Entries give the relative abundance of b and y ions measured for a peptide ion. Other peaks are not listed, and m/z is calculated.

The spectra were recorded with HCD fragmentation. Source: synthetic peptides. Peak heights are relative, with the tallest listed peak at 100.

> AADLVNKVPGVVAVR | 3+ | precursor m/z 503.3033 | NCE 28
143.081 <14> <b2>
175.119 <5> <y1>
222.650 <2> <y4 2+>
258.108 <22> <b3>
274.187 <3> <y2>
345.224 <14> <y3>
349.221 <65> <y7 2+>
356.703 <5> <b7 2+>
371.193 <10> <b4>
406.237 <2> <b8 2+>
444.293 <23> <y4>
462.803 <2> <y9 2+>
470.261 <10> <b5>
483.274 <2> <b10 2+>
519.825 <8> <y10 2+>
543.361 <7> <y5>
569.359 <13> <y11 2+>
584.304 <5> <b6>
600.383 <24> <y6>
625.901 <7> <y12 2+>
683.414 <24> <y13 2+>
697.436 <100> <y7>
712.399 <13> <b7>
718.933 <3> <y14 2+>
796.504 <8> <y8>
811.467 <23> <b8>
924.599 <1> <y9>
965.541 <4> <b10>
1038.642 <2> <y10>
1064.610 <2> <b11>

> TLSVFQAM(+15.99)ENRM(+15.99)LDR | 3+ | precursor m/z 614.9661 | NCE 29
175.119 <9> <y1>
215.139 <25> <b2>
302.171 <7> <b3>
548.747 <2> <y8 2+>
584.266 <7> <y9 2+>
648.295 <11> <y10 2+>
721.829 <39> <y11 2+>
771.364 <16> <y12 2+>
814.880 <100> <y13 2+>
871.422 <2> <y14 2+>

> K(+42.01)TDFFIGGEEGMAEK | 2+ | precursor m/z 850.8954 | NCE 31
147.113 <2> <y1>
272.160 <26> <b2>
276.155 <3> <y2>
347.193 <16> <y3>
387.187 <42> <b3>
478.233 <4> <y4>
534.256 <14> <b4>
535.254 <18> <y5>
664.297 <16> <y6>
681.324 <10> <b5>
793.340 <3> <y7>
794.408 <2> <b6>
850.361 <13> <y8>
907.383 <100> <y9>
1020.467 <50> <y10>
1167.535 <38> <y11>
1314.604 <17> <y12>
1429.630 <22> <y13>
1530.678 <7> <y14>

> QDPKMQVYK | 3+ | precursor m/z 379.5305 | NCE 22
147.113 <8> <y1>
244.093 <7> <b2>
310.176 <11> <y2>
334.675 <2> <y5 2+>
398.723 <6> <y6 2+>
409.245 <7> <y3>
447.249 <100> <y7 2+>
495.739 <2> <b8 2+>
504.763 <3> <y8 2+>
537.303 <4> <y4>
600.281 <3> <b5>
668.344 <10> <y5>
796.439 <3> <y6>

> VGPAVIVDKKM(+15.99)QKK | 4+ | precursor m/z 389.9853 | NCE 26
147.113 <10> <y1>
157.097 <21> <b2>
254.150 <5> <b3>
269.502 <5> <y6 3+>
275.208 <3> <y2>
325.187 <38> <b4>
339.702 <4> <y5 2+>
340.867 <7> <y8 3+>
378.562 <8> <y9 3+>
403.749 <41> <y6 2+>
411.585 <2> <y10 3+>
424.255 <32> <b5>
435.264 <4> <y11 3+>
461.263 <46> <y7 2+>
467.615 <95> <y12 3+>
486.622 <42> <y13 3+>
510.797 <100> <y8 2+>
537.340 <6> <b6>
550.302 <4> <y4>
567.339 <80> <y9 2+>
616.873 <45> <y10 2+>
652.392 <62> <y11 2+>
678.397 <6> <y5>
806.492 <2> <y6>
921.519 <4> <y7>
1020.587 <2> <y8>

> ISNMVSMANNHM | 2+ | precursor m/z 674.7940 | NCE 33
150.058 <6> <y1>
201.123 <17> <b2>
287.117 <33> <y2>
315.166 <57> <b3>
401.160 <13> <y3>
446.207 <11> <b4>
515.203 <16> <y4>
586.240 <29> <y5>
717.281 <21> <y6>
804.313 <100> <y7>
903.381 <51> <y8>
1034.422 <12> <y9>
1148.465 <8> <y10>
1235.497 <11> <y11>

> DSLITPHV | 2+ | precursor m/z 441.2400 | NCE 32
118.086 <4> <y1>
203.066 <23> <b2>
255.145 <80> <y2>
316.150 <8> <b3>
352.198 <100> <y3>
453.246 <33> <y4>
566.330 <31> <y5>
679.414 <11> <y6>

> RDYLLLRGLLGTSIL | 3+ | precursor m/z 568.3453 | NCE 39
132.102 <72> <y1>
245.186 <17> <y2>
272.135 <30> <b2>
435.199 <7> <b3>
465.780 <17> <b7 2+>
494.290 <13> <b8 2+>
548.283 <13> <b4>
550.832 <50> <b9 2+>
607.374 <37> <b10 2+>
635.885 <48> <b11 2+>
661.367 <11> <b5>
686.409 <37> <b12 2+>
729.925 <100> <b13 2+>
773.477 <13> <y8>
774.451 <7> <b6>
786.467 <4> <b14 2+>
1371.811 <2> <b12>

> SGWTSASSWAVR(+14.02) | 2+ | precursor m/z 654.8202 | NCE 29
145.061 <2> <b2>
189.135 <14> <y1>
288.203 <3> <y2>
331.140 <27> <b3>
359.240 <12> <y3>
432.188 <17> <b4>
545.319 <14> <y4>
582.793 <12> <y10 2+>
590.257 <3> <b6>
632.352 <22> <y5>
719.383 <71> <y6>
790.421 <50> <y7>
877.453 <100> <y8>
978.500 <97> <y9>

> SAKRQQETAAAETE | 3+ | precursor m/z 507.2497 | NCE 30
148.060 <100> <y1>
159.076 <8> <b2>
249.108 <88> <y2>
350.198 <2> <b6 2+>
414.720 <5> <b7 2+>
465.244 <10> <b8 2+>
500.762 <29> <b9 2+>
536.281 <77> <b10 2+>
571.799 <90> <b11 2+>
636.321 <70> <b12 2+>
686.844 <19> <b13 2+>
699.390 <5> <b6>
828.432 <8> <b7>
929.480 <6> <b8>
1000.517 <7> <b9>
1071.554 <8> <b10>
1142.591 <5> <b11>

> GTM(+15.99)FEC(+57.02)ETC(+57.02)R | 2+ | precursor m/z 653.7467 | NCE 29
159.076 <5> <b2>
175.119 <10> <y1>
306.112 <20> <b3>
335.150 <12> <y2>
436.197 <20> <y3>
453.180 <6> <b4>
501.194 <3> <y7 2+>
565.240 <22> <y4>
574.712 <31> <y8 2+>
582.223 <7> <b5>
625.236 <4> <y9 2+>
725.271 <81> <y5>
854.313 <69> <y6>
1001.382 <100> <y7>
1148.417 <9> <y8>

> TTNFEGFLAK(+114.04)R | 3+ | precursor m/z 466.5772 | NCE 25
203.103 <22> <b2>
244.651 <8> <y3 2+>
301.193 <23> <y4 2+>
317.146 <4> <b3>
374.727 <4> <y5 2+>
403.238 <3> <y6 2+>
417.257 <27> <y2>
464.214 <5> <b4>
467.759 <4> <y7 2+>
488.294 <100> <y3>
541.293 <14> <y8 2+>
593.257 <2> <b5>
598.315 <22> <y9 2+>
601.378 <56> <y4>
648.838 <9> <y10 2+>
650.278 <14> <b6>
748.446 <10> <y5>
797.346 <13> <b7>
805.468 <30> <y6>
910.430 <1> <b8>
934.510 <19> <y7>
1081.579 <2> <y8>